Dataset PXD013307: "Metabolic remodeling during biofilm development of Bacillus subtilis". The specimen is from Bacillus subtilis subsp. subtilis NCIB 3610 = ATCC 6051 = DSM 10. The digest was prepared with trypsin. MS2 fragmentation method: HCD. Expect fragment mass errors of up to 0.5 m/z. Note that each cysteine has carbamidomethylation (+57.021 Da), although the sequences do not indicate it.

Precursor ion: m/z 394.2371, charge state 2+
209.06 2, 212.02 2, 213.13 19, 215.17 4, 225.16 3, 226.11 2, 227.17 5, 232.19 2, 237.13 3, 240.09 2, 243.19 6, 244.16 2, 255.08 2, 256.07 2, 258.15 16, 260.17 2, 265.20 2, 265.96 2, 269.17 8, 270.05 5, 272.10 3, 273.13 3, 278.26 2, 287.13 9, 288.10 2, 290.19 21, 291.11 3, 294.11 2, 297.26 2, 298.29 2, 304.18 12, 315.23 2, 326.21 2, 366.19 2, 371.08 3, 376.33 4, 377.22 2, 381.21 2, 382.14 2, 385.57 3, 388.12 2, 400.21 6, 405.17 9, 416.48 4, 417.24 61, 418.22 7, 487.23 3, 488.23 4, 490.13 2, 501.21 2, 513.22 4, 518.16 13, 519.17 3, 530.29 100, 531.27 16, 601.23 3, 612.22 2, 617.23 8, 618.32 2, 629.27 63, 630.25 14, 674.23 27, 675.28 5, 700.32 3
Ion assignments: [(304.18, "y2"), (417.24, "y3"), (530.29, "y4"), (629.27, "y5"), (258.15, "b3"), (287.13, "y2-17"), (400.21, "y3-17"), (418.22, "y3 M+1"), (531.27, "y4 M+1"), (630.25, "y5 M+1")]
Sequence: SAVLIER (99%)
PTMs: none; Formula: C34H62N10O11; Cleavages seen: 4 of 6; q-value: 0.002; Taxon: Bacillus subtilis